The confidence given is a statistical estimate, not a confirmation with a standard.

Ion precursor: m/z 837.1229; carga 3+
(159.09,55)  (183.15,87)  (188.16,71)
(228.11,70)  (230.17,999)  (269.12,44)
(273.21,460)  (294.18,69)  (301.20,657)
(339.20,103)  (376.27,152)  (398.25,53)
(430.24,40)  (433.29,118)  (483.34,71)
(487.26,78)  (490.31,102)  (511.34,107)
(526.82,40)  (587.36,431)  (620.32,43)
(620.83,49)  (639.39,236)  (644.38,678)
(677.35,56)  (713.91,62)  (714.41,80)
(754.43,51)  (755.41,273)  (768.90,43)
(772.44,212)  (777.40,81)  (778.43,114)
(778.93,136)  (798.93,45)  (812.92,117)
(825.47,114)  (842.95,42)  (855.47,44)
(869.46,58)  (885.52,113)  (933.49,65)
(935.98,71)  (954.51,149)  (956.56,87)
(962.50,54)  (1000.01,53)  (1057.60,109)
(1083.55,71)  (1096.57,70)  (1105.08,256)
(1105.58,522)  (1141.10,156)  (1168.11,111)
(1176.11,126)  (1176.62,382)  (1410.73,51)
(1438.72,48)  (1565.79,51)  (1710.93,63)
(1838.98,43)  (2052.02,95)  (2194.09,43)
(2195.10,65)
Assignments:
m/z 376.27: y1 +K[TMT6plex]
m/z 433.29: y2 +G
m/z 490.31: y3 +G
m/z 587.36: y4 +P
m/z 294.18: y4++
m/z 644.38: y5 +G
m/z 772.44: y6 +Q
m/z 885.52: y7 +I
m/z 956.56: y8 +A
m/z 1057.60: y9 +T
m/z 713.91: y12++ +RNV
m/z 778.43: y13++ +E
m/z 842.95: y14++ +E
m/z 935.98: y15++ +W
m/z 1000.01: y16++ +Q
m/z 1105.08: y18++ +PI
m/z 301.20: b1 +[TMT6plex]-A
m/z 398.25: b2 +P
m/z 511.34: b3 +I
m/z 639.39: b4 +Q
m/z 825.47: b5 +W
m/z 954.51: b6 +E
m/z 1083.55: b7 +E
m/z 620.32: b8++ +R
m/z 677.35: b9++ +N
m/z 777.40: b11++ +VT
m/z 812.92: b12++ +A
m/z 869.46: b13++ +I
m/z 933.49: b14++ +Q
m/z 755.41: y6-NH3
m/z 1096.57: y18-NH3++
m/z 768.90: b11-NH3++
m/z 273.21: a1
m/z 483.34: a3
m/z 269.12: int GPGG
m/z 339.20: int PIQ
m/z 159.09: imm W
m/z 230.17: intact tag
m/z 620.83: b8++ 13C
m/z 714.41: y12++ 13C
m/z 778.93: y13++ 13C
m/z 1105.58: y18++ 13C
Peptide candidates:
* [TMT6plex]-APIQWEERNVTAIQGPGGK[TMT6plex] 0.99
PTMs: a TMT 6/10/11-plex tag on the N-terminus and a TMT 6/10/11-plex tag on K19
Calculated mass: 2508.3855 Da
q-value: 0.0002
Organism: Mus musculus
Measured neutral mass: 2508.347 Da

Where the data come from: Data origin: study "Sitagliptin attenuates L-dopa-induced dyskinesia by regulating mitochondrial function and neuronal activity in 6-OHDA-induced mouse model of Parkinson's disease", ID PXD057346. The sample comes from Mus musculus. Experimental condition: run type: fraction series; material: striatum; mixed conditions: vehicle + L-dopa and sitagliptin + L-dopa; fraction: fraction 05. The proteins underwent trypsin digestion. Instrument: Orbitrap Exploris 240; fragmentation: HCD.